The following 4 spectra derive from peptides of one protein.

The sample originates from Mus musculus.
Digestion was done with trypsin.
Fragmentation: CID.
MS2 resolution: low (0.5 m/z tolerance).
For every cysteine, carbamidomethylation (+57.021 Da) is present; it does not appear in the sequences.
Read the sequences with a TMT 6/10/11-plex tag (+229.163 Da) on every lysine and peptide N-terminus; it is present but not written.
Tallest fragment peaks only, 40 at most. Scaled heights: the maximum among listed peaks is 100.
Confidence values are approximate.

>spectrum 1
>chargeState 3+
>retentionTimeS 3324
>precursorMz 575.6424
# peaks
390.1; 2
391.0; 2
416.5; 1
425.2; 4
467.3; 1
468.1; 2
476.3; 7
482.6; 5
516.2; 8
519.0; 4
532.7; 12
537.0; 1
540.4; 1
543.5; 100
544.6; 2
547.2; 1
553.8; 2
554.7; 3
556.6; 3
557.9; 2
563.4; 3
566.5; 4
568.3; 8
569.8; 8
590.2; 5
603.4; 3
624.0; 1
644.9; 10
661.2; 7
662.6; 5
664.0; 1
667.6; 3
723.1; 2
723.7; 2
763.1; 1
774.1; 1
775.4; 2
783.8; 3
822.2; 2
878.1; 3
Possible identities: {"HGLLEGDIAAQSER": 0.99}
Annotation: y5 590.2, y6 661.2, b5^2 390.1, b7^2 476.3, b8^2 532.7, b9^2 568.3, precursor-18^3 569.8

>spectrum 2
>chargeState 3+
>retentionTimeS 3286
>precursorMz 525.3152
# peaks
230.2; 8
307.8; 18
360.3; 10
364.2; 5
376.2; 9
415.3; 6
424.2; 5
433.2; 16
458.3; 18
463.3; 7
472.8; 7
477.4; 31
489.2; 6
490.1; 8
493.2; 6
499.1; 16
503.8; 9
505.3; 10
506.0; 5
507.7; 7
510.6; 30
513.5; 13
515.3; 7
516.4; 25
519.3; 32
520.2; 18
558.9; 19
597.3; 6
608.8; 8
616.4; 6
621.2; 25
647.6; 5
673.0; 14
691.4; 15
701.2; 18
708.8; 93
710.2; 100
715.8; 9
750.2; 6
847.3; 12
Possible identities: {"IDRLPETSGK": 0.99}
Annotation: y1 376.2, y2 433.2, y4 621.2, y5 750.2, y6 847.3, y6^2 424.2, y8^2 558.9, y9^2 616.4, b2 458.3, b3^2 307.8, b4^2 364.2, b6^2 477.4, b3-17 597.3, precursor-18^3 519.3

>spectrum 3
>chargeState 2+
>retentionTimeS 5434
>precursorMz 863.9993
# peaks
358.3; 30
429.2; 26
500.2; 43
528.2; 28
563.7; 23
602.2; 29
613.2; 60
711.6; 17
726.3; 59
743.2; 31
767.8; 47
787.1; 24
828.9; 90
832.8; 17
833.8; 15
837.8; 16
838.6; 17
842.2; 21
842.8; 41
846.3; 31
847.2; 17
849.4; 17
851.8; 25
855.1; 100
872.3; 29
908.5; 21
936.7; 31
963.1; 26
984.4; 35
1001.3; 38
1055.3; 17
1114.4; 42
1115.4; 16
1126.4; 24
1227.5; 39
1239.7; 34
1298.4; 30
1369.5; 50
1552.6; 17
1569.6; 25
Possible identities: {"QAALLEEAALLAER": 0.99}
Annotation: y7 743.2, y8 872.3, y9 1001.3, y10 1114.4, y11 1227.5, y12 1298.4, y13 1369.5, b2 429.2, b3 500.2, b4 613.2, b5 726.3, b7 984.4, b8 1055.3, b9 1126.4, b10 1239.7, b13 1552.6, precursor-18^2 855.1, y10 M+1 1115.4

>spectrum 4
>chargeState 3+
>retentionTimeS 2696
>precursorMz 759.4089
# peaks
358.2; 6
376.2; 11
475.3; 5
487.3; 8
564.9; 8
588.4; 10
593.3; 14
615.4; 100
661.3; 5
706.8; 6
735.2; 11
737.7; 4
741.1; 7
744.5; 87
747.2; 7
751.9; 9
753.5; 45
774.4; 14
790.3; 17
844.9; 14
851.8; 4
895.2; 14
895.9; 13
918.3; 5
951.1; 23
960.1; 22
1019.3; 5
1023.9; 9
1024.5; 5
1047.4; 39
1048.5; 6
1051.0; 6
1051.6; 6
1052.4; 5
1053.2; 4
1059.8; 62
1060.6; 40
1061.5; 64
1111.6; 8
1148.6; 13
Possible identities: {"QESSEQETPTRGELVK": 0.99}
Annotation: y1 376.2, y2 475.3, y3 588.4, y5 774.4, y8^2 564.9, y9^2 615.4, y13^2 851.8, y14^2 895.2, y15^2 960.1, b2 487.3, b4 661.3, b5 790.3, b6 918.3, b7 1047.4, b8 1148.6, b11^2 751.9, b13^2 844.9, y8-17 1111.6, b15^2 or y15-18^2 951.1, precursor-18^3 753.5, b7 M+1 1048.5

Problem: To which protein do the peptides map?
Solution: Spectrin beta chain (Sptbn4, Q8VIE5).